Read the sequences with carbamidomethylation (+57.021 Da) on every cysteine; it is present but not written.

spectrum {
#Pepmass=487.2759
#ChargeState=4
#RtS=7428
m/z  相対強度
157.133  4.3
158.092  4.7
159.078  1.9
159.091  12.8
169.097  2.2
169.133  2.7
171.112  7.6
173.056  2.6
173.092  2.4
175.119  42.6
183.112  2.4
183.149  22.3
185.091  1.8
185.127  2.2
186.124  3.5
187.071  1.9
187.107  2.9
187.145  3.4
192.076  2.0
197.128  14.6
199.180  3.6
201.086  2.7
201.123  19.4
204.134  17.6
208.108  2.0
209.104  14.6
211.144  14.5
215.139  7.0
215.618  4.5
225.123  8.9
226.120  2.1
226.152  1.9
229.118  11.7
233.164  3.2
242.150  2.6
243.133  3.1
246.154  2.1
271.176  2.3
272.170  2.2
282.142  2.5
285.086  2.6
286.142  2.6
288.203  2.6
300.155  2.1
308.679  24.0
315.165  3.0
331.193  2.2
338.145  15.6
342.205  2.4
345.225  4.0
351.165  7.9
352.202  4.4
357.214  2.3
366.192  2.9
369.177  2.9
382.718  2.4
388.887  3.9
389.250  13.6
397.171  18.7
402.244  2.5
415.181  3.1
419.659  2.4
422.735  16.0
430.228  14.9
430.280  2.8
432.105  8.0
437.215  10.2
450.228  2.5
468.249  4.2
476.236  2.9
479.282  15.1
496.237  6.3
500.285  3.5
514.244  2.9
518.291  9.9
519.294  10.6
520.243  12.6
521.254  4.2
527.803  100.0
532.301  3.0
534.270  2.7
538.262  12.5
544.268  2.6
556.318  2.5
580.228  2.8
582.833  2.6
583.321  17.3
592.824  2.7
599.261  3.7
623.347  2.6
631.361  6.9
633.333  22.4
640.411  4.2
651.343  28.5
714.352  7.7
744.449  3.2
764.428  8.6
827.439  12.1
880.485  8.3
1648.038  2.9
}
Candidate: AHEVTLLQPLLDAVRDR, 99%
Elemental formula: C85H144N26O26
Calculated monoisotopic mass: 1945.0745 Da
Error: -0.0 ppm
Bonds covered: 11 of 16
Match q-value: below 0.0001
Order taken from the database: A1-H2, P9-L10, A13-D16
Peak assignments: 175.119 -> y1 +R; 308.679 -> y5++; 366.192 -> y6++ +D; 422.735 -> y7++ +L; 527.803 -> y9++ +PL; 352.202 -> y9+++; 209.104 -> b2 +AH; 338.145 -> b3 +E; 437.215 -> b4 +V; 538.262 -> b5 +T; 651.343 -> b6 +L; 764.428 -> b7 +L; 382.718 -> b7++; 158.092 -> y1-NH3; 714.352 -> y6-NH3; 827.439 -> y7-NH3; 519.294 -> y9-NH3++; 582.833 -> y10-H2O++; 583.321 -> y10-NH3++; 633.333 -> b6-H2O; 623.347 -> a6; 171.112 -> int AV; 183.112 -> int VT-H2O; 183.149 -> int PL-CO; 187.071 -> int DA; 187.145 -> int TL-CO; 197.128 -> int TL-H2O; 201.123 -> int VT; 211.144 -> int PL; 215.139 -> int TL; 226.120 -> int QP; 229.118 -> int EV; 242.150 -> int LQ; 300.155 -> int LDA; 342.205 -> int LLD

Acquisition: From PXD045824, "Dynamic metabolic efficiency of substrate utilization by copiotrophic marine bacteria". Organisms in this study: Alteromonas macleodii and Ruegeria pomeroyi DSS-3. Sample details: strain: DSS-3; material: cells; medium: glucose + acetate. Protease: trypsin. Data acquired on Orbitrap Fusion.